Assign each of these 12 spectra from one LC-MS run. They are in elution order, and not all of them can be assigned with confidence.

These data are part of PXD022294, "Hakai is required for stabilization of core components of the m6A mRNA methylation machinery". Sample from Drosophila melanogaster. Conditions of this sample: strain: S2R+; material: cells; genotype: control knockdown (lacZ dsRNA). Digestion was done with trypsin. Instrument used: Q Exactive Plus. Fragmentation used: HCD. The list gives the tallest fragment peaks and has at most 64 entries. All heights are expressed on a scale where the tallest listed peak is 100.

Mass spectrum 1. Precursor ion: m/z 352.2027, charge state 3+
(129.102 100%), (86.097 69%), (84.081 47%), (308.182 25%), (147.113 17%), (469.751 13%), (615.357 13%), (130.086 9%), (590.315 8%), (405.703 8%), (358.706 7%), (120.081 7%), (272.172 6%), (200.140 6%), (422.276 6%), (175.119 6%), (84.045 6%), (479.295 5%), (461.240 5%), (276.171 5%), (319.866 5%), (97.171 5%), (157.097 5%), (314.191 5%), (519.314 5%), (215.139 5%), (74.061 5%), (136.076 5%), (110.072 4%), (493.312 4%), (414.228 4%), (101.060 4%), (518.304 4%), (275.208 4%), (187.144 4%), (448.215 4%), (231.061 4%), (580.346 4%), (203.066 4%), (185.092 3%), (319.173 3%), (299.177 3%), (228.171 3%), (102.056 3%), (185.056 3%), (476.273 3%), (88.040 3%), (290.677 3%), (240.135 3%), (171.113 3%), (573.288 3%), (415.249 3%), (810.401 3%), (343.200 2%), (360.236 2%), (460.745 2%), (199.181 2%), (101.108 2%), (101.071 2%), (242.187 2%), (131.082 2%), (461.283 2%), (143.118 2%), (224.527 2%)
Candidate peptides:
* LKDDSAFKK picked at isotope +3	high
Explained intensity: 60% | From protein: Structural maintenance of chromosomes protein (SMC1, Q9VCD8)
Marked peaks:
y_1 147.113
y_1^2 74.061
y_2 275.208
y_3 422.276
y_4 493.312
y_5 580.346
y_5^2 290.677
y_7 810.401
y_7^2 405.703
y_8^2 469.751
b_2 242.187
y_1-18 129.102
y_1-17 130.086
y_8-18^2 460.745
y_8-17^2 461.240
imm K-17 84.081
imm L/I 86.097
imm D 88.040
imm K 101.108
imm F 120.081

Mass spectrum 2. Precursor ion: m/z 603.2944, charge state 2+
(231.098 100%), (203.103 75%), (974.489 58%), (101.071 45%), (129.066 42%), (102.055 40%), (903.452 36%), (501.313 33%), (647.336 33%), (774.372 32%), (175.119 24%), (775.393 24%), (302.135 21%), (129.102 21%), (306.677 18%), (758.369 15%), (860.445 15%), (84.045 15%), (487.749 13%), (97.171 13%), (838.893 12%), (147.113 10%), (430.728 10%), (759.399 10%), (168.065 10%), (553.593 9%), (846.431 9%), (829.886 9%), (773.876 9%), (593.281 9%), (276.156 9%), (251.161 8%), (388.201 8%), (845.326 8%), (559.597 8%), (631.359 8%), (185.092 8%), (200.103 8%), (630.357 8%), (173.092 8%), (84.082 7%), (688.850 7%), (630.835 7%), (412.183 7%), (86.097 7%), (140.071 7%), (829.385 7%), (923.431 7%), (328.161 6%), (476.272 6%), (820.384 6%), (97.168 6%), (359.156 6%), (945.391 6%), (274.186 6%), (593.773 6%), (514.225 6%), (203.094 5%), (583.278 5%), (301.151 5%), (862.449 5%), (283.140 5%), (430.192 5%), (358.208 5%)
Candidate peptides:
* TEAGAQGNSLEK picked at isotope +1	very high
Explained intensity: 63%
Marked peaks:
y_1 147.113
y_2 276.156
y_4 476.272
y_6 647.336
y_7 775.393
y_7^2 388.201
y_8 846.431
y_9 903.452
y_10 974.489
y_10^2 487.749
b_2 231.098
b_3 302.135
b_4 359.156
b_5 430.192
y_1-18 129.102
y_7-17 758.369
b_5-18 412.183
a_2 203.103
internal AG 129.066
internal AQ 200.103
internal AGAQ 328.161
imm E-18 84.045
imm K-17 84.082
imm L/I 86.097
imm Q 101.071
imm E 102.055

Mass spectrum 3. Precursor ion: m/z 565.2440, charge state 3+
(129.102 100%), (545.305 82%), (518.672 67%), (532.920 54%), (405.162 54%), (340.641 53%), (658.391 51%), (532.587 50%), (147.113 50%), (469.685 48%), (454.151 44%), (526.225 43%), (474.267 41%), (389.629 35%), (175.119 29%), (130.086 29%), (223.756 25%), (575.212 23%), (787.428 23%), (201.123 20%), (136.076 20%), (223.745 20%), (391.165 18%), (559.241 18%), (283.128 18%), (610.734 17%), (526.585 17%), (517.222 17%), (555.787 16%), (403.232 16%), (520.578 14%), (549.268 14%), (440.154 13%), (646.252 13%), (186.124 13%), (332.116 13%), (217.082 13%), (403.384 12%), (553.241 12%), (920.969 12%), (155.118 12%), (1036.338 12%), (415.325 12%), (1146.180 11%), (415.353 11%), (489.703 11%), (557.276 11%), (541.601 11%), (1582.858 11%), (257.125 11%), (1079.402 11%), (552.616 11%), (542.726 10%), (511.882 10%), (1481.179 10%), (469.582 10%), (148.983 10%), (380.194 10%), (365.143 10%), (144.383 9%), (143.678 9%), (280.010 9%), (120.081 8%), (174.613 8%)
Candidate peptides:
* S[+79.9663]RSHDDEELAANAAK	moderate
* SRS[+79.9663]HDDEELAANAAK	very low
These differ only in where the modification sits.
From protein: Mediator of RNA polymerase II transcription subunit 24 (MED24, Q9VSF2)
Marked peaks, assuming the first:
y_1 147.113
y_4 403.232
y_5 474.267
y_6 545.305
y_7 658.391
y_8 787.428
b_5^2 332.116
b_6^2 389.629
b_7^2 454.151
b_8 1036.338
b_8^2 518.672
b_9^2 575.212
b_10^2 610.734
b_11^2 646.252
y_1-18 129.102
y_1-17 130.086
y_2-17 201.123
b_5-98^2 283.128
b_6-98^2 340.641
b_7-98^2 405.162
b_8-98^2 469.685
b_9-98^2 526.225
p-98^3 532.587
p-18^3 559.241
internal AAN 257.125
p-98^3+i 532.920

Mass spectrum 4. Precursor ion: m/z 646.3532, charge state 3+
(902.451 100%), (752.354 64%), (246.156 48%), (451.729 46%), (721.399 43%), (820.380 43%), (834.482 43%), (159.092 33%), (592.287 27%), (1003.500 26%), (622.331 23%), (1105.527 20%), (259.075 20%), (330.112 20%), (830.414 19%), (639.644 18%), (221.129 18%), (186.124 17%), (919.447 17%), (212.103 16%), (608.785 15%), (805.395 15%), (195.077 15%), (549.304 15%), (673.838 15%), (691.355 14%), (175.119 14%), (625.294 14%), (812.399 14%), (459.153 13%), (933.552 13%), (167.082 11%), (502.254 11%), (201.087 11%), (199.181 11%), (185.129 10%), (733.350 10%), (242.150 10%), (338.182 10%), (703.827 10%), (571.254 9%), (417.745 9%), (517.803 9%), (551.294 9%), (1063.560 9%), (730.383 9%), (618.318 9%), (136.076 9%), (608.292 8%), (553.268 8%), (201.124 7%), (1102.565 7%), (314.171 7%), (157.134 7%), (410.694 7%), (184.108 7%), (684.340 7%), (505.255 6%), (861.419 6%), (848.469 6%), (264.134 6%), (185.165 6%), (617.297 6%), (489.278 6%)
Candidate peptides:
* TAHQLAVLVTPNVSQAMR picked at isotope +1	very high
Explained intensity: 38%
Marked peaks:
y_1 175.119
y_4 505.255
y_5 592.287
y_6 691.355
y_7 805.395
y_8 902.451
y_8^2 451.729
y_9 1003.500
y_9^2 502.254
y_10 1102.565
b_5 551.294
b_6 622.331
b_7 721.399
b_8 834.482
b_8^2 417.745
b_9 933.552
b_10^2 517.803

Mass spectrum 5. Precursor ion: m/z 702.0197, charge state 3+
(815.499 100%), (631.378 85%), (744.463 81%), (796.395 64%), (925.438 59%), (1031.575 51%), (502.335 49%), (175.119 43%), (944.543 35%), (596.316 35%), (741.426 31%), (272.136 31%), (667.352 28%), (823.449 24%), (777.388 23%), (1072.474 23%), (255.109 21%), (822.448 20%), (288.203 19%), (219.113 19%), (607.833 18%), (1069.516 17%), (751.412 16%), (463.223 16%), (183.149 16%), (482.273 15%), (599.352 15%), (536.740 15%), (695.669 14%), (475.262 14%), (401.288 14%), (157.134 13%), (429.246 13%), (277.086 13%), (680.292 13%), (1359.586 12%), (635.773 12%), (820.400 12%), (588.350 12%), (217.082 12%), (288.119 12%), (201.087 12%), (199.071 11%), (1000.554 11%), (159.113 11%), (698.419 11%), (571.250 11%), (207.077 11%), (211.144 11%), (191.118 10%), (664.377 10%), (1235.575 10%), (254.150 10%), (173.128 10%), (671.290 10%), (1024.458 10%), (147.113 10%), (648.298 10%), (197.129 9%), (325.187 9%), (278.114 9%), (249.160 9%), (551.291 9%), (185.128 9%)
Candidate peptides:
* DRPLNAEEM[+15.9949]SEALETLLR picked at isotope +1	very high
Explained intensity: 70%
Marked peaks:
y_1 175.119
y_2 288.203
y_3 401.288
y_4 502.335
y_5 631.378
y_6 744.463
y_7 815.499
y_8 944.543
y_9 1031.575
b_2 272.136
b_4 482.273
b_5 596.316
b_6 667.352
b_7 796.395
b_8 925.438
b_8^2 463.223
b_9 1072.474
b_9^2 536.740
b_12 1359.586
b_12^2 680.292
b_2-17 255.109
b_10-18^2 571.250
b_11-18^2 635.773
b_12-18^2 671.290
internal AL-28 157.134
internal PL-28 183.149
internal AL 185.128
internal SE-18 199.071
internal AE 201.087
internal PL 211.144
internal SE 217.082
internal EM[+15.9949] 277.086
internal SEA 288.119
internal PLN 325.187

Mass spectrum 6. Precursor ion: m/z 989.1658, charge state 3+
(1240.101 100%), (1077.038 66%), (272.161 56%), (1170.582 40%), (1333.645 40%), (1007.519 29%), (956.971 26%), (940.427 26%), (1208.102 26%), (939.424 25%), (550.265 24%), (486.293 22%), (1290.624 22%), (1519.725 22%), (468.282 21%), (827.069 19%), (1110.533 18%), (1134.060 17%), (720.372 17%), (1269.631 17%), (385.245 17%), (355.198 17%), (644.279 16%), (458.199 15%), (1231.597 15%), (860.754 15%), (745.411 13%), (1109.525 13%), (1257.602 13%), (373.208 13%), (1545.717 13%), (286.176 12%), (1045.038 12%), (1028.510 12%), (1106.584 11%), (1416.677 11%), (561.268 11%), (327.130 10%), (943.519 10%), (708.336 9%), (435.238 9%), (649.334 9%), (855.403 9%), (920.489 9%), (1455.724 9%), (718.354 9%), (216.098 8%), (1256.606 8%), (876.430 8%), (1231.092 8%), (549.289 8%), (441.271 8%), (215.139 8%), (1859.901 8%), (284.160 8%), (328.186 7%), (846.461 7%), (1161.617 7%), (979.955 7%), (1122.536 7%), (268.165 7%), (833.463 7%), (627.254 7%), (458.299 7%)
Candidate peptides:
* SLALTPDNPPVWQQLSM[+15.9949]HSTPVSESVK picked at isotope +1	moderate
* SLALTPDNPPVW[+15.9949]QQLSMHSTPVSESVK picked at isotope +1	very low
These differ only in where the modification sits.
Marked peaks, assuming the first:
y_5 549.289
y_7 745.411
y_7^2 373.208
y_8 846.461
y_16 1859.901
y_18^2 1028.510
y_19^2 1077.038
y_20^2 1134.060
y_22^2 1240.101
y_23^2 1290.624
b_3 272.161
b_4 385.245
b_5 486.293
b_20^2 1110.533
y_19-64^2 1045.038
y_22-64^2 1208.102
y_22-18^2 1231.092
y_22-17^2 1231.597
b_5-18 468.282
a_5 458.299
internal ALT-18 268.165
internal PVS 284.160
internal ALT 286.176
internal PDN 327.130

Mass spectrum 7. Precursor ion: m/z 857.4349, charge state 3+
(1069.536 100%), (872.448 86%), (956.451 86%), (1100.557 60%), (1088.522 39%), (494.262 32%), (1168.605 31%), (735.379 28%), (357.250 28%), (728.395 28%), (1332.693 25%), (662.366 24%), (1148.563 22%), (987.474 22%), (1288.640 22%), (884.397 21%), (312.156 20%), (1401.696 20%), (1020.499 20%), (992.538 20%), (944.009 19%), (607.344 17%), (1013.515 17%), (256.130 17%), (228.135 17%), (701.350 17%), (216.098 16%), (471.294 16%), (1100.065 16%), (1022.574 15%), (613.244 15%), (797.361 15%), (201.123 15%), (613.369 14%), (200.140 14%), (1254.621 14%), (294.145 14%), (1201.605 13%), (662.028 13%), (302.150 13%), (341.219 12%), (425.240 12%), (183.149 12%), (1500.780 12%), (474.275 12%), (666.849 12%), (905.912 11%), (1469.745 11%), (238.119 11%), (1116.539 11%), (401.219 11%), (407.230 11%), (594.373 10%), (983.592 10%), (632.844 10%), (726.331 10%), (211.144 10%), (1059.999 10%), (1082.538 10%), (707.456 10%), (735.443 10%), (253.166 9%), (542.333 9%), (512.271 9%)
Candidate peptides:
* LKGIEEEDVSPGFVLC[+125.0477]DAANPIK picked at isotope +1	very high
Explained intensity: 40% | From protein: Elongation factor 1 alpha-like factor (eRF3, P91944)
Marked peaks:
y_3 357.250
y_4 471.294
y_5 542.333
y_6 613.369
y_7 728.395
y_8 956.451
y_9 1069.536
y_10 1168.605
y_13 1469.745
y_13^2 735.379
b_9 1013.515
b_10 1100.557
b_12 1254.621
b_13 1401.696
b_13^2 701.350
b_10-18 1082.538
internal PGF 302.150
internal PGFV 401.219

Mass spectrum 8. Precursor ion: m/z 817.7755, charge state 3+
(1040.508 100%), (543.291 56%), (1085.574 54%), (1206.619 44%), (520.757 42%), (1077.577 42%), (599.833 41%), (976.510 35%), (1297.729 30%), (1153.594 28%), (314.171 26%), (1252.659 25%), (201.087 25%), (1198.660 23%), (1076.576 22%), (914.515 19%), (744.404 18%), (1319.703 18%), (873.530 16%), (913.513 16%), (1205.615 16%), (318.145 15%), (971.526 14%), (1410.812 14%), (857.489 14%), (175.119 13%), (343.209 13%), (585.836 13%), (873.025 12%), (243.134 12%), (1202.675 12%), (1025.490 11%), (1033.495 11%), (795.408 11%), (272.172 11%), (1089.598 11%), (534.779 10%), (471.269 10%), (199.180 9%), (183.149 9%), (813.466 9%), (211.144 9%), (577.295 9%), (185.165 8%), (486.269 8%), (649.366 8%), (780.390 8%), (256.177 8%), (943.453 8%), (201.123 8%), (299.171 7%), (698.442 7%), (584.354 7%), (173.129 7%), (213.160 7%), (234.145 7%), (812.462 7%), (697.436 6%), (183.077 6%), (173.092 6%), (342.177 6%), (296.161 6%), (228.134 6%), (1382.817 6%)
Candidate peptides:
* VRPIYDINNIVIPYSM[+15.9949]LAQSK picked at isotope +1	very high
Explained intensity: 57%
Marked peaks:
y_2 234.145
y_7 780.390
y_8 943.453
y_9 1040.508
y_9^2 520.757
y_10 1153.594
y_10^2 577.295
y_11 1252.659
b_2 256.177
b_6 744.404
b_7 857.489
b_8 971.526
b_8^2 486.269
b_9 1085.574
b_9^2 543.291
b_10 1198.660
b_10^2 599.833
b_11 1297.729
b_11^2 649.366
b_12 1410.812
y_3-17^2 173.092
y_9-64 976.510
y_10-64 1089.598
b_9-17^2 534.779
a_12 1382.817
internal PI-28 183.149
internal IV-28 185.165
internal PI 211.144
internal IV 213.160
internal IN 228.134
internal INN 342.177

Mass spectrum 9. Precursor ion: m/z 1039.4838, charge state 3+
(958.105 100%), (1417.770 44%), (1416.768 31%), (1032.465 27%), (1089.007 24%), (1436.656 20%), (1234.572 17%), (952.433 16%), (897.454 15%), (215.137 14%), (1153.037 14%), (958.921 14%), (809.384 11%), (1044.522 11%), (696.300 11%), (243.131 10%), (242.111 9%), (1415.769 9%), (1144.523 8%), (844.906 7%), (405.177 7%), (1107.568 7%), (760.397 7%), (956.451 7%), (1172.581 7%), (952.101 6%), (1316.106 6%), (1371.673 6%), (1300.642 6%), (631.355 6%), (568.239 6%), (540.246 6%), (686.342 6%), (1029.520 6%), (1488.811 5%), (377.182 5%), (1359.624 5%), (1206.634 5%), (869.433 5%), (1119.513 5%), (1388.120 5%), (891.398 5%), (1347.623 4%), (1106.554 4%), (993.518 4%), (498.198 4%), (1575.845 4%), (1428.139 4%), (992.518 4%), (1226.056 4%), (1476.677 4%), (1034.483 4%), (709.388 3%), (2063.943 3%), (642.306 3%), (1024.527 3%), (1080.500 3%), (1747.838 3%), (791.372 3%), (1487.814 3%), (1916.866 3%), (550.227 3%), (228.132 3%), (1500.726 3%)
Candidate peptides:
* LEPGSYYQLFC[+125.0477]STEAQQFHENTQLR picked at isotope +2	very high
Explained intensity: 62%
Marked peaks:
y_5 631.355
y_6 760.397
y_7 897.454
y_8 1044.522
y_9 1172.581
y_10 1300.642
y_11 1371.673
y_11^2 686.342
y_12 1500.726
y_14^2 844.906
y_15 1916.866
y_15^2 958.921
y_16 2063.943
y_16^2 1032.465
y_17^2 1089.007
y_18^2 1153.037
y_19^2 1234.572
y_20^2 1316.106
y_21^2 1359.624
y_22^2 1388.120
y_23^2 1436.656
y_23^3 958.105
b_2 243.131
y_10-17^2 642.306
y_17-17^2 1080.500
y_18-17^2 1144.523
y_19-17^2 1226.056
y_23-17^2 1428.139
b_9-17 1034.483
a_2 215.137
internal PGSY 405.177
internal PGSYY 568.239
internal PGSYYQ 696.300

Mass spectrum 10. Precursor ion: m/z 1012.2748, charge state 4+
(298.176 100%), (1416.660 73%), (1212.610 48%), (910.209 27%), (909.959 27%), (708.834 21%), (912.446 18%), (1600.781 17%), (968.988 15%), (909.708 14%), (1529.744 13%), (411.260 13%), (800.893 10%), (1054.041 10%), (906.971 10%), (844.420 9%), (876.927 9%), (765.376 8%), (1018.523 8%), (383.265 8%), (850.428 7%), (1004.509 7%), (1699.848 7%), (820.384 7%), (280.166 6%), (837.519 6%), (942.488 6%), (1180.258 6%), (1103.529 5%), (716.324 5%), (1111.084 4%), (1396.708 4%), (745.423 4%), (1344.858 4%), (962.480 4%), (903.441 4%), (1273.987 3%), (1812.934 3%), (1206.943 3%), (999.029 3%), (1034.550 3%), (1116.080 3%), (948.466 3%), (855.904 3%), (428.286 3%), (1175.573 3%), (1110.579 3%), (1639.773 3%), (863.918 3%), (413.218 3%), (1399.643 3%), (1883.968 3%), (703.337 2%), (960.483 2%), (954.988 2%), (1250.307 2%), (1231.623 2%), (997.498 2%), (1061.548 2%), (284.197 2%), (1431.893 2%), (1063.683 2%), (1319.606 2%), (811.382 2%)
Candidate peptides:
* [+42.0106]-LAALPPAFSSEKPYATEYALALVALPTDNEDKEEALR	low
Marked peaks:
y_6 745.423
y_9 1103.529
y_11 1319.606
y_12 1416.660
y_12^2 708.834
y_13 1529.744
y_13^2 765.376
y_14 1600.781
y_14^2 800.893
y_15 1699.848
y_15^2 850.428
y_16 1812.934
y_16^2 906.971
y_17 1883.968
y_17^2 942.488
y_18^2 999.029
y_19^2 1034.550
y_20^2 1116.080
y_25^2 1396.708
y_32^3 1180.258
y_33^3 1212.610
y_34^3 1250.307
y_35^3 1273.987
b_3 298.176
b_4 411.260
y_12-17 1399.643
b_3-18 280.166
a_4 383.265
internal ALV 284.197
internal PPAF 413.218

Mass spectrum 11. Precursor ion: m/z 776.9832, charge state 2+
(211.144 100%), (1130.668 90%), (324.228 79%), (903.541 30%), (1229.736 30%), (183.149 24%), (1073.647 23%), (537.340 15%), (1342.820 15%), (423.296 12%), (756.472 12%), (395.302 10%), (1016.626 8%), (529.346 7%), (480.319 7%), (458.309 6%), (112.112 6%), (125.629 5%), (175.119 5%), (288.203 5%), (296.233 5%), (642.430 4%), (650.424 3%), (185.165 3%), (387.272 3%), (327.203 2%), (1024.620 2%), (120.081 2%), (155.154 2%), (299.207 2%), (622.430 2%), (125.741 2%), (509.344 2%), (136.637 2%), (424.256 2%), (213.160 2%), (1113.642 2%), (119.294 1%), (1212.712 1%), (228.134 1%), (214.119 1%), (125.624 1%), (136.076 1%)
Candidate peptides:
* [+26.0157]-LALVGGIFNLAAVLR	high
Explained intensity: 97%
Marked peaks:
y_1 175.119
y_2 288.203
y_3 387.272
y_4 458.309
y_5 529.346
y_6 642.430
y_7 756.472
y_8 903.541
y_9 1016.626
y_10 1073.647
y_11 1130.668
y_12 1229.736
y_13 1342.820
b_2 211.144
b_3 324.228
b_4 423.296
b_5 480.319
b_6 537.340
b_7 650.424
b_10 1024.620
y_11-17 1113.642
y_12-17 1212.712
a_1 112.112
a_2 183.149
a_3 296.233
a_4 395.302
a_6 509.344
a_7 622.430
internal LV-28 185.165
internal LV 213.160
internal VGG 214.119
internal NL 228.134
internal LVGG 327.203
imm F 120.081

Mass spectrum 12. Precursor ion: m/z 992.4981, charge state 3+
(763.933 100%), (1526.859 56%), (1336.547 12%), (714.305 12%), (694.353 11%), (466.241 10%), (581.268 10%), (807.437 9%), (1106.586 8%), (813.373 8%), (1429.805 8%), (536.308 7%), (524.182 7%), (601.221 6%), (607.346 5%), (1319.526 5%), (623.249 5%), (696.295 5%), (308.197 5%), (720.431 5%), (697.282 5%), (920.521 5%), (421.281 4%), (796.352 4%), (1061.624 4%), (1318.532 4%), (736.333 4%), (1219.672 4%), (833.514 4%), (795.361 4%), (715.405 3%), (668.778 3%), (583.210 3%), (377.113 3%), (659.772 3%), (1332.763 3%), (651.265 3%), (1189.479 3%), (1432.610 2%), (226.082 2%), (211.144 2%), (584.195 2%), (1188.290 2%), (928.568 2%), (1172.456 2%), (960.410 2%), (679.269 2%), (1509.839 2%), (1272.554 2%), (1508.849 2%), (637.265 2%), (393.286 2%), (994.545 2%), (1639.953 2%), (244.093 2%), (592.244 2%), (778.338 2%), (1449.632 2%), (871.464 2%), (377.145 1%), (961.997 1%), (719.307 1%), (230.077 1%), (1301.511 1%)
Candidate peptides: no confident match